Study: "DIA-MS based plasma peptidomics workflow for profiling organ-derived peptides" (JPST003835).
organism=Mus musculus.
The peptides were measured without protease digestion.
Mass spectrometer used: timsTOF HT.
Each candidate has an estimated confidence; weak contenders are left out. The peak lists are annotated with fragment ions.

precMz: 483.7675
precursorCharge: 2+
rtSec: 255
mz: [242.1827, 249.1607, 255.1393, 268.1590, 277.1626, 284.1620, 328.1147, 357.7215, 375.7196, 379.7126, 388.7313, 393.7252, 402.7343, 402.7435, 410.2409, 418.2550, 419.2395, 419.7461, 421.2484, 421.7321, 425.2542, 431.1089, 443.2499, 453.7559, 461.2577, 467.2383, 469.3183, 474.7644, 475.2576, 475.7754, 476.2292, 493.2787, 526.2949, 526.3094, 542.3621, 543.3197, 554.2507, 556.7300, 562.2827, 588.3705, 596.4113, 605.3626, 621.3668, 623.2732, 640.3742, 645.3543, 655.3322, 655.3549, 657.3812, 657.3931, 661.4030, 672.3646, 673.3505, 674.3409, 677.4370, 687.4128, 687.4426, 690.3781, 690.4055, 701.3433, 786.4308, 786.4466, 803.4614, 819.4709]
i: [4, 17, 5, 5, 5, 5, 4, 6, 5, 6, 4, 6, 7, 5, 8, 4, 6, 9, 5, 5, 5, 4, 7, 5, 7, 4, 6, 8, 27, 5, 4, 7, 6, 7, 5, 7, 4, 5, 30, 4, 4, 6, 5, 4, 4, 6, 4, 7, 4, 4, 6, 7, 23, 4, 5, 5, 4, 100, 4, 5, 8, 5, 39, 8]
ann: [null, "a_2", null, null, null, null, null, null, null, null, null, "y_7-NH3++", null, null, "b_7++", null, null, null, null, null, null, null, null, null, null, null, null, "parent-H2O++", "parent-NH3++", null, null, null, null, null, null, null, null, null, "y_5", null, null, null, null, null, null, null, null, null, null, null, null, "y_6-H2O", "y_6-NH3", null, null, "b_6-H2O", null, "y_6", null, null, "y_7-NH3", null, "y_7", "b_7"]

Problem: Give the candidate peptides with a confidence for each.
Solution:
1. YLKKATNE (prob. 99%)